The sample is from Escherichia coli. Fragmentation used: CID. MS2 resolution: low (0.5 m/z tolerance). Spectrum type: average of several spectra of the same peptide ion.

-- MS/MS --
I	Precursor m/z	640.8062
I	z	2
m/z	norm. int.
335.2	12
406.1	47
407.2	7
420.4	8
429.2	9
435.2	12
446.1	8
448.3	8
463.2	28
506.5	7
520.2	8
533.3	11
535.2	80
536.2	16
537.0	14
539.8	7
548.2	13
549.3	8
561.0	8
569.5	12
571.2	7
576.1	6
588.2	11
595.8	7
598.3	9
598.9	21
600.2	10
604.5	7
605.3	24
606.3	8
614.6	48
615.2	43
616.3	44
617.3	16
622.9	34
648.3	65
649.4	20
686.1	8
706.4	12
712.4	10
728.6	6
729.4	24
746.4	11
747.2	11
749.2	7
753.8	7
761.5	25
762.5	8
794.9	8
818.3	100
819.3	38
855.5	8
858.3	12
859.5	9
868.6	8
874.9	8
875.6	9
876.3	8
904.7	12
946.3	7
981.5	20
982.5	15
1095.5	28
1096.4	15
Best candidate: GQNYGIIEAC[+57.0215]R
Assignment confidence: 99%
Modifications: carbamidomethylation on C10; Calculated mass: 1279.5979 Da; Bonds covered: 8 of 10; From protein: Chitooligosaccharide deacetylase ChbG (chbG, P37794)
Peak labels: y2 (335.2), y3 (406.1), y3 13C (407.2), a4 (435.2), b4-NH3 (446.1), b4 (463.2), b5 (520.2), y4 (535.2), y4 13C (536.2), y9^2+ (548.2), a6 (605.3), b6-H2O (615.2), b6-NH3 (616.3), b6-NH3 13C (617.3), y5 (648.3), y5 13C (649.4), b7-NH3 (729.4), b7 (746.4), y6 (761.5), y6 13C (762.5), y7 (818.3), y7 13C (819.3), b8-NH3 (858.3), b9 (946.3), y8 (981.5), y8 13C (982.5), y9 (1095.5), y9 13C (1096.4)